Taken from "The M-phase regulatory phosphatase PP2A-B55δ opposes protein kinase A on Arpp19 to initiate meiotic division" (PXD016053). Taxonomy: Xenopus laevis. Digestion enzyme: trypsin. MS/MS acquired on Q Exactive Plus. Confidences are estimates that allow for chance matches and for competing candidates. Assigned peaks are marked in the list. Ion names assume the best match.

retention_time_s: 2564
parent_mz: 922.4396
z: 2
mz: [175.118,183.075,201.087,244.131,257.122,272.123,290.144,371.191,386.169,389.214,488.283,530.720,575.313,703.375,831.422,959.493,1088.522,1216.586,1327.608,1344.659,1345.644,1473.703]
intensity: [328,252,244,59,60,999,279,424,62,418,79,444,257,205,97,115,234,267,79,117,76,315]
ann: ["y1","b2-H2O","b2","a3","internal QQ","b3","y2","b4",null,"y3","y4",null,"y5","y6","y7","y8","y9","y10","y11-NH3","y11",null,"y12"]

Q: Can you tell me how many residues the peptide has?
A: Length: 16 residues.

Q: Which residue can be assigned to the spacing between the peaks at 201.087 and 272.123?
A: The residue mass of alanine (A) is 71.037, which matches the gap of 71.036.

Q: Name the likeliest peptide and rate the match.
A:
- (ac)-SAAVEQQEQQQSVVDR	high, 99%

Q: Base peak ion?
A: The ion observed at m/z 272.123 is b3. It represents the first 3 residues (SAA), charge 1+.

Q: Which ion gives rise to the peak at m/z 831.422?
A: The ion y7 accounts for m/z 831.422: the last 7 residues (QQSVVDR), charge 1+.

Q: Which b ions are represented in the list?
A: b2, b3 and b4.